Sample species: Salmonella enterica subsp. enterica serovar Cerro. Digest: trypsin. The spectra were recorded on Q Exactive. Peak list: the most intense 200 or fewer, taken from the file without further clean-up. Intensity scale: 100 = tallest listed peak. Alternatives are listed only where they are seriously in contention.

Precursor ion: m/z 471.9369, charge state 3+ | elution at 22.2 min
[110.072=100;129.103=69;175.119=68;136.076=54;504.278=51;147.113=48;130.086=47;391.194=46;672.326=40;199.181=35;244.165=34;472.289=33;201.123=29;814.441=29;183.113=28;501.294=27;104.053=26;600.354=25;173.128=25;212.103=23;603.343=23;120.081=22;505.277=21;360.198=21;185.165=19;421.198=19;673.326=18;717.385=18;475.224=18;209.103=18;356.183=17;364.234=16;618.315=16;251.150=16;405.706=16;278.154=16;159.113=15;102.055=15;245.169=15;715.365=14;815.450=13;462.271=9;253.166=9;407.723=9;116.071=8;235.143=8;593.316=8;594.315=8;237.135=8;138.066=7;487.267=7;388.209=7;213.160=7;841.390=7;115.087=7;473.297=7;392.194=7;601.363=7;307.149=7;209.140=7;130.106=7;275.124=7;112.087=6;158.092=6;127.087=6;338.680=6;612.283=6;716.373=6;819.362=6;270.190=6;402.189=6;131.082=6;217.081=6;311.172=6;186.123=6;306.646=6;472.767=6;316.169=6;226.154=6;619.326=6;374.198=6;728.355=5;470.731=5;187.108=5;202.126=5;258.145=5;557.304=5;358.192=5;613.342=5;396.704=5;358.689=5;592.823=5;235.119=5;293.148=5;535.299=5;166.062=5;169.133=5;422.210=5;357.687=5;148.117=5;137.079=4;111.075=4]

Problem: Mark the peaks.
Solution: 175.12 y1; 391.19 y3; 504.28 y4; 603.34 y5; 717.39 y6; 814.44 y7; 407.72 y7++; 594.32 y10++; 364.23 b3; 501.29 b4; 251.15 b4++; 600.35 b5; 158.09 y1-NH3; 199.18 a2; 473.30 a4; 311.17 internal VPN; 388.21 internal LHH; 102.06 imm(E); 110.07 imm(H); 112.09 imm(R-NH3); 111.08 imm(H) 13C; 392.19 y3 13C; 505.28 y4 13C; 601.36 b5 13C; 815.45 y7 13C

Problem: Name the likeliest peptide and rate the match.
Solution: LLHHVPNVLSER
Assignment confidence: almost certain
Not ruled out: none close

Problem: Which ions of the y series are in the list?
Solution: y1, y3, y4, y5, y6, y7 and y10.

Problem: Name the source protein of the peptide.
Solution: Probable cytosol aminopeptidase (pepA, Q8ZK29, Salmonella typhimurium), residues 61 to 72 (shared; other genes: 4).

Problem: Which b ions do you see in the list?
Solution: b3, b4 and b5.

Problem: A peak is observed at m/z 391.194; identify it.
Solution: Ion y3 is the peak at m/z 391.194: the last 3 residues (SER), charge 1+.